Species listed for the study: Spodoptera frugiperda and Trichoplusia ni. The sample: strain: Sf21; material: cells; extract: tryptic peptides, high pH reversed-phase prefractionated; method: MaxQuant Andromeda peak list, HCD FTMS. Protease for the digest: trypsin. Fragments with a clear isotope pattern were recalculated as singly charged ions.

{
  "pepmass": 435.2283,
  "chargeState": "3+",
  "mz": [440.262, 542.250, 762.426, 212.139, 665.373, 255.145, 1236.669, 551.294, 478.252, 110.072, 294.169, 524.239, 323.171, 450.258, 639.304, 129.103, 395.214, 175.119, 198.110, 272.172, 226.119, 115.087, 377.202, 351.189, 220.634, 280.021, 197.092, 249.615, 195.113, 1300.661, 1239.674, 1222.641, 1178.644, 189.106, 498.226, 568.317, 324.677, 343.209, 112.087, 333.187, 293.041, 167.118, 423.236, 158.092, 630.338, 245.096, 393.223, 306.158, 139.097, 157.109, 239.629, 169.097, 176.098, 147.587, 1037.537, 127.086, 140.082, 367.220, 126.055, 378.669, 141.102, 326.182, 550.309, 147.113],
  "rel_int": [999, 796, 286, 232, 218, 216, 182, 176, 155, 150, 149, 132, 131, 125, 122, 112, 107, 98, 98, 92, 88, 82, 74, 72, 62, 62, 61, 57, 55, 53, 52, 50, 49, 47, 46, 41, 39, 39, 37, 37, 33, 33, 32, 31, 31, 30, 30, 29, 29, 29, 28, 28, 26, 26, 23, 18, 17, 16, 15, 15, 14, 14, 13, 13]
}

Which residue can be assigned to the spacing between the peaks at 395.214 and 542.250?
The distance between the peaks is 147.036, which fits the residue mass of methionine (M) with oxidation, 147.035.

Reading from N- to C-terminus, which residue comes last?
R, that is, arginine.

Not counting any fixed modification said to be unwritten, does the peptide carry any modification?
Yes, record oxidation on M4.

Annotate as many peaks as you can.
110.072 [imm. H], 112.087 [imm. R-NH3], 141.102 [int PA-CO], 147.587 [b2^2], 157.109 [y1-H2O], 158.092 [y1-NH3], 167.118 [int PP-CO], 169.097 [int PA], 175.119 [y1], 189.106 [b3-H2O^2], 195.113 [int PP], 198.110 [b3^2], 220.634 [y4^2], 226.119 [int PQ], 245.096 [int M[+15.9949]P], 255.145 [y2-NH3], 272.172 [y2], 294.169 [b2], 323.171 [int PPQ], 324.677 [y6-NH3^2], 326.182 [y3-NH3], 333.187 [y6^2], 343.209 [y3], 367.220 [a3], 377.202 [b3-H2O], 395.214 [b3], 423.236 [y4-NH3], 440.262 [y4], 478.252 [b4-CH4SO], 524.239 [b4-H2O], 542.250 [b4], 551.294 [y5-NH3], 568.317 [y5], 639.304 [b5], 665.373 [y6], 762.426 [y7]

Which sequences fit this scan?
RHTM[+15.9949]PPQPAPR, very high

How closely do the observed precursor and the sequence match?
The m/z calculates to 435.2278, so the error is +1.2 ppm.

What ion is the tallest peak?
The peak at m/z 440.262 comes from y4, that is, the last 4 residues (PAPR), charge 1+.

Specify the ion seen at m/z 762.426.
The identity of the m/z 762.426 peak is y7: the last 7 residues (PPQPAPR), charge 1+.